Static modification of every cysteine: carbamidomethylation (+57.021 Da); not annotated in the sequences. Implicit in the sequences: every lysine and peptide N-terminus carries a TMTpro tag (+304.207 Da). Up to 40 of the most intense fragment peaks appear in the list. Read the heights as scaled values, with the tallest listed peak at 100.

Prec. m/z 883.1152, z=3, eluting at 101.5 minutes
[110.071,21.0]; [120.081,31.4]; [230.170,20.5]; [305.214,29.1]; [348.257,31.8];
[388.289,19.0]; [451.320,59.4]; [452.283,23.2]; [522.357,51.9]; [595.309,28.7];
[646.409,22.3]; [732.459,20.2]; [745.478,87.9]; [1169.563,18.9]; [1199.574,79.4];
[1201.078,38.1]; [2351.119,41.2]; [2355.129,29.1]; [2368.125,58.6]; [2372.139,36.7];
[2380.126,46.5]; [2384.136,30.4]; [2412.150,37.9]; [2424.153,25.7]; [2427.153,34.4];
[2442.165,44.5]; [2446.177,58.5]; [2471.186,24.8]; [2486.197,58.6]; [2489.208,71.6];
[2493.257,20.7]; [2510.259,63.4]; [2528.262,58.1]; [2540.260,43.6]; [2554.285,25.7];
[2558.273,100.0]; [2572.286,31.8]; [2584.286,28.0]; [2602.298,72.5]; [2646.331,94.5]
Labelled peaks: {"imm F": 120.081, "tag ion": 305.214, "y_1": 451.320, "b_1": 452.283, "y_2": 522.357, "y_4-17": 732.459}
Interpretation: FSLSCTETLMSELGNIAK and a calcium ion in place of two protons (+37.947 Da), position not fixed by the fragments
Probability: 40%

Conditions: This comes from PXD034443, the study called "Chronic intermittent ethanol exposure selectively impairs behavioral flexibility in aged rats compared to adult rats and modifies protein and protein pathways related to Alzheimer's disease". Sample source (organism): Rattus norvegicus. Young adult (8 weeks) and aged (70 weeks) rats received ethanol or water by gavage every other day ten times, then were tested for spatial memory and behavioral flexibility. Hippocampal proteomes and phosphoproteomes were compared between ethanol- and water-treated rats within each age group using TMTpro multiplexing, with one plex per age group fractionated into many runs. Sample conditions: material: hippocampus; time: aged (70 weeks old at start); tmt mix: ethanol gavage and water gavage rats; fraction: 11. The proteins were cleaved with trypsin. Spectra from Q Exactive HF.